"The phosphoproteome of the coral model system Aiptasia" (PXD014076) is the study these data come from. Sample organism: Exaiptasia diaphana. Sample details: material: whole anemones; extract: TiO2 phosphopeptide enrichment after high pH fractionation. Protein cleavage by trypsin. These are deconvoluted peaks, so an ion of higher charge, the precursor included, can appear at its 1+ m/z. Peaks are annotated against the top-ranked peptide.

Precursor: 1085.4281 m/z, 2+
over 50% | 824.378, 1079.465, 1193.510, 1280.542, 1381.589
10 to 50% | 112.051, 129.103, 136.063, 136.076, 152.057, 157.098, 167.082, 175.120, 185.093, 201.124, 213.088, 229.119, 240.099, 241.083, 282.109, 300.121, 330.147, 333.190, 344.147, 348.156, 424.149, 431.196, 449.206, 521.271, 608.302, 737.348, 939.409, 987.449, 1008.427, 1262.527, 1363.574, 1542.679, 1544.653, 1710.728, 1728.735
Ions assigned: 175.120 = y(1) | 333.190 = y(3) | 521.271 = y(5) | 608.302 = y(6) | 737.348 = y(7) | 824.378 = y(8) | 939.409 = y(9) | 229.119 = b(2) | 344.147 = b(3) | 1008.427 = y(10)-H3PO4 | 1079.465 = y(11)-H3PO4 | 1193.510 = y(12)-H3PO4 | 1280.542 = y(13)-H3PO4 | 1381.589 = y(14)-H3PO4 | 1544.653 = y(15)-H3PO4 | 1728.735 = y(17)-H3PO4 | 201.124 = a(2) | 157.098 = int PS-CO | 167.082 = int PS-H2O | 185.093 = int PS | 213.088 = int DP | 282.109 = int DPS-H2O | 300.121 = int DPS | 330.147 = int PSY-H2O | 348.156 = int PSY | 449.206 = int PSYT | 136.076 = Imm-Y
Match: DIDPSYTSNAS[Phospho]DSESSTSAR
Match confidence: very high
Competing matches: none close
Chemical formula: C82H129N24O43P | Precursor mass error: +1.5 ppm | Bonds covered: 9 of 19 | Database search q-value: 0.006 | Termini: one end was not made by the enzyme | Order taken from the database: D1-I2, P4-S11, S16-T17, S18-A19